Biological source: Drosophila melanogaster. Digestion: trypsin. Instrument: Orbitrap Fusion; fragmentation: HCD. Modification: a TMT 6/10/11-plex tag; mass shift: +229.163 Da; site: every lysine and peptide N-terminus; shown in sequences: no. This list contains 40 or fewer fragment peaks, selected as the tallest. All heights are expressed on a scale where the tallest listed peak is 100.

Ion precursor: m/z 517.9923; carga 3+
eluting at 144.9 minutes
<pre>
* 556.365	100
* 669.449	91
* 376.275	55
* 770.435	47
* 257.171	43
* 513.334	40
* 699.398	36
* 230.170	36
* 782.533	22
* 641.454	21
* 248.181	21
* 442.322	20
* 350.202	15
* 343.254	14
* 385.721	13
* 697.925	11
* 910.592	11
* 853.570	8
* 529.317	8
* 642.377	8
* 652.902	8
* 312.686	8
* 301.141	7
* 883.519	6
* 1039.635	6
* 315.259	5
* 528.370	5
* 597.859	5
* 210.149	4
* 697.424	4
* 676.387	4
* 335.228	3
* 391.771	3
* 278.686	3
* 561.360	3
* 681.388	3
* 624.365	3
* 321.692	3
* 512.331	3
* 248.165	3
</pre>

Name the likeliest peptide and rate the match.
1. LVNLLAGEHK, 0.99

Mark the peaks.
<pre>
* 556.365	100 b(3)
* 669.449	91 b(4)
* 376.275	55 y(1)
* 770.435	47 y(5)
* 257.171	43 y(2)++
* 513.334	40 y(2)
* 699.398	36 y(4)
* 230.170	36 cleaved tag
* 782.533	22 b(5)
* 641.454	21 a(4)
* 248.181	21 unassigned
* 442.322	20 b(2)
* 350.202	15 y(4)++
* 343.254	14 b(1)
* 385.721	13 y(5)++
* 697.925	11 unassigned
* 910.592	11 b(7)
* 853.570	8 b(6)
* 529.317	8 unassigned
* 642.377	8 y(3)
* 652.902	8 unassigned
* 312.686	8 y(3)-H2O++
* 301.141	7 unassigned
* 883.519	6 y(6)
* 1039.635	6 b(8)
* 315.259	5 a(1)
* 528.370	5 a(3)
* 597.859	5 unassigned
* 210.149	4 unassigned
* 697.424	4 unassigned
* 676.387	4 unassigned
* 335.228	3 unassigned
* 391.771	3 unassigned
* 278.686	3 unassigned
* 561.360	3 unassigned
* 681.388	3 y(4)-H2O
* 624.365	3 y(3)-H2O
* 321.692	3 y(3)++
* 512.331	3 unassigned
* 248.165	3 unassigned
</pre>

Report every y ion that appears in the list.
y1, y2, y3, y4, y5 and y6.

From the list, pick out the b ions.
b1, b2, b3, b4, b5, b6, b7 and b8.